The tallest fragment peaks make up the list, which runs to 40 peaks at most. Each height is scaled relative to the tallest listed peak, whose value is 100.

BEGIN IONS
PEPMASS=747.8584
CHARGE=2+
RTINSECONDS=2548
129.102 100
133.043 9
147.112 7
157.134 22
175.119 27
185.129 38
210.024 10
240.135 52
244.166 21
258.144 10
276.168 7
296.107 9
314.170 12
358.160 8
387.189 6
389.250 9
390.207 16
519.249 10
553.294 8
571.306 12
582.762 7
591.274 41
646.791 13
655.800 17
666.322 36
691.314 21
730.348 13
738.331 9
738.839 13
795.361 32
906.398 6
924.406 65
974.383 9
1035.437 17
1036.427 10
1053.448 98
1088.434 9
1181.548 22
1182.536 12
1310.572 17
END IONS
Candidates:
* IAEKEEEFENTR: confident, 99%
Modifications: none
Calculated monoisotopic mass: 1493.6998 Da
Matched intensity: 74%
Bond coverage: 11 of 11
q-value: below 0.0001
Measured neutral mass: 1493.702 Da
Order not shown by the fragments: none
Peak identities:
- a2+, 157.134
- y1+, 175.119
- b2+, 185.129
- internal-EK-H2O, 240.135
- internal-EK, 258.144
- y2+, 276.168
- b3+, 314.170
- internal-EKE, 387.189
- y3+, 390.207
- y4+, 519.249
- b5-H2O+, 553.294
- b5+, 571.306
- y9-NH3++, 582.762
- y9++, 591.274
- y10-H2O++, 646.791
- y10++, 655.800
- y5+, 666.322
- y11++, 691.314
- prec-H2O++, 738.839
- y6+, 795.361
- y7-H2O+, 906.398
- y7+, 924.406
- y8-H2O+, 1035.437
- y8-NH3+, 1036.427
- y8+, 1053.448
- y9+, 1181.548
- y10+, 1310.572

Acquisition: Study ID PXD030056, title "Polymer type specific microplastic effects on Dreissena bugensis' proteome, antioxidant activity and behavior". The sample originates from Dreissena rostriformis bugensis. Recorded for this sample: material: digestive gland. Digestion: trypsin. Which instrument? Q Exactive HF-X.